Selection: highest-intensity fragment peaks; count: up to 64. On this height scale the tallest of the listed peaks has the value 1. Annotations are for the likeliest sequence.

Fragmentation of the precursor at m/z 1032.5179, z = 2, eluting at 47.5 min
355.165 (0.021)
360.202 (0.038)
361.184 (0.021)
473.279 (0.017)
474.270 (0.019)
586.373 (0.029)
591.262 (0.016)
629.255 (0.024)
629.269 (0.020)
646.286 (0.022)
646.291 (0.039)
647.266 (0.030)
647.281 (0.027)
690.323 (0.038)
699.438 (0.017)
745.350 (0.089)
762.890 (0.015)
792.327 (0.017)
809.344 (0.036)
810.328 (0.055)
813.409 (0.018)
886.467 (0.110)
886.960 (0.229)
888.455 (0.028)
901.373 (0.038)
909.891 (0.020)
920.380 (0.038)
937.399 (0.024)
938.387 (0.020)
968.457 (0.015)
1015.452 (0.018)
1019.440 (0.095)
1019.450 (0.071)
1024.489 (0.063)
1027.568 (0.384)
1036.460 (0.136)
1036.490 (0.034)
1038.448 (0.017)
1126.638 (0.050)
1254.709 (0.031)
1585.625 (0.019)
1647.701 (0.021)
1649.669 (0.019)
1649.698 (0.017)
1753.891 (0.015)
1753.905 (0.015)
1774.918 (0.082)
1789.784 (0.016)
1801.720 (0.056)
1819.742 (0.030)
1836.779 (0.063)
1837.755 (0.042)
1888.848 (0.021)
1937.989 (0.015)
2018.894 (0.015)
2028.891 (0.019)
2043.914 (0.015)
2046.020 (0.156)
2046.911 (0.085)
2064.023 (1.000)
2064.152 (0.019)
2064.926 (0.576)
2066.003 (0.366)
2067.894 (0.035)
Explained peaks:
360.20,y3
473.28,y4
586.37,y5
699.44,y6
1027.57,y9
1126.64,y10
1254.71,y11
886.47,y16 2+
646.29,b6
809.34,b7
937.40,b8
1036.46,b9
1753.91,y16-H2O
629.26,b6-NH3
792.33,b7-NH3
920.38,b8-NH3
1019.45,b9-NH3
361.18,a3
Peptide call: QYPAGEYQVPC[+57.0215]ALIIGQR at M+1
Probability: 80%
Could also be: Q[+0.9840]YPAGEYQVPC[+57.0215]ALIIGQR (prob. 10%)
The 1 Da shift has two readings: isotope or deamidation.

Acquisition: Source species: Chryseobacterium nematophagum. Experimental condition: material: culture supernatant (secreted proteins); time: overnight culture; extract: TCA precipitation. Protein cleavage by trypsin. Tandem mass spectra were obtained on timsTOF HT.